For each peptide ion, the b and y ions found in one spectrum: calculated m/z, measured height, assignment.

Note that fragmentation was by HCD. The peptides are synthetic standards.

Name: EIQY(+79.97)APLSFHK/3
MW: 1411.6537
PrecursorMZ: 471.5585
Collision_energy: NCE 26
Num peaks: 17
147.1128 29 y1
243.1339 9 b2
259.6397 7 y4(2+)
284.1717 24 y2
364.7081 87 y6(2+)
371.1925 7 b3
400.2267 35 y7(2+)
431.2401 24 y3
518.2722 98 y4
521.7415 98 y8(2+)
585.7708 71 y9(2+)
614.2222 10 b4
631.3562 25 y5
685.2593 10 b5
728.4090 100 y6
799.4461 17 y7
1042.4757 3 y8

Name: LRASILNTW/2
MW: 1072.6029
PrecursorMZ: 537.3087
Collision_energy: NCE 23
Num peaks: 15
205.0972 89 y1
270.1924 5 b2
306.1448 73 y2
327.7185 3 b6(2+)
341.2296 1 b3
384.7400 10 b7(2+)
420.1878 15 y3
428.2616 4 b4
435.2638 50 b8(2+)
533.2719 9 y4
541.3456 33 b5
654.4297 59 b6
768.4727 79 b7
804.4250 2 y7
869.5203 100 b8

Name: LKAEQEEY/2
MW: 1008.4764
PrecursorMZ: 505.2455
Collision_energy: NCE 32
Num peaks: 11
182.0812 100 y1
242.1863 14 b2
285.6659 2 b5(2+)
311.1237 3 y2
313.2234 4 b3
350.1872 1 b6(2+)
442.2660 6 b4
570.3246 8 b5
699.3672 19 b6
828.4098 18 b7
896.3996 6 y7